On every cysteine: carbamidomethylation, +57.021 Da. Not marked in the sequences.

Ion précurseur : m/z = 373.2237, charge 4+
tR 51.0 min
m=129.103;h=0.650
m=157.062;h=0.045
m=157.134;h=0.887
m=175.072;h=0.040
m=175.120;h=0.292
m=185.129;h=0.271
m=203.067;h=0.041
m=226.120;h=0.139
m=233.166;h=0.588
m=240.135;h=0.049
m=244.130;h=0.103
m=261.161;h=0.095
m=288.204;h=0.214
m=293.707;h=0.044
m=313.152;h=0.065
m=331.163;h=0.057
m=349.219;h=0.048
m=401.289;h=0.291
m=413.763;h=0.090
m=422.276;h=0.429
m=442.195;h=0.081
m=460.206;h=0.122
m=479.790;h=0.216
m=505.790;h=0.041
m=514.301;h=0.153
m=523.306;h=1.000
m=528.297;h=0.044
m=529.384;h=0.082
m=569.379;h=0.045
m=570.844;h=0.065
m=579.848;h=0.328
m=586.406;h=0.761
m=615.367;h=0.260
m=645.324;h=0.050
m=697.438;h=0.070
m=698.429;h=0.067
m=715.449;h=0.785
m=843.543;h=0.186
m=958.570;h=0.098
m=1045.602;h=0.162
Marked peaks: 523.31 (y9^2) | 157.13 (internal-IA-CO) | 715.45 (y6) | 586.41 (y5) | 233.17 (a2) | 422.28 (y7^2) | 579.85 (y10^2) | 175.12 (y1) | 401.29 (y3) | 185.13 (internal-IA) | 615.37 (y11^2) | 479.79 (y8^2) | 288.20 (y2) | 843.54 (y7) | 1045.60 (y9) | 514.30 (b5-H2O) | 460.21 (internal-SDKE) | 244.13 (internal-DK) | 958.57 (y8) | 261.16 (b2) | 413.76 (y7-NH3^2) | 529.38 (y4) | 697.44 (y6-H2O) | 698.43 (y6-NH3) | 313.15 (internal-SDK-H2O) | 570.84 (y10-H2O^2) | 331.16 (internal-SDK) | 349.22 (y6-H2O^2) | 569.38 (y5-NH3) | 293.71 (y5^2) | 203.07 (internal-SD) | 175.07 (internal-SD-CO)
Matches:
1) FIALSDKEGKLLR (99%)
PTMs: none
Elemental formula: C68H116N18O19
Theoretical neutral mass: 1488.8664 Da
Error: -0.5 ppm
Intensity explained: 88%
Cleavages seen: 11 of 12
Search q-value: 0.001
Taxon: Homo sapiens
Precursor neutral mass: 1488.866 Da

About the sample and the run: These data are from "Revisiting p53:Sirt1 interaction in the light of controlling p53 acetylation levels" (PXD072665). Sample species: Homo sapiens. The study examines how the deacetylase Sirt1 binds and deacetylates the tumor suppressor p53, using recombinant proteins expressed in E. coli. Acetylated and non-acetylated p53 variants (monomeric, dimeric, tetrameric) were incubated with Sirt1 and analysed by native MS, time-resolved deacetylation LC-MS and DSBU cross-linking MS. Sample conditions: material: recombinant acetylated p53 with Sirt1; genotype: p53 wild type (tetrameric), acetylated by p300; treatment: Sirt1 deacetylation with NAD+; time: 0 min after Sirt1 addition; extract: ArgC digest. Acquired with HCD fragmentation.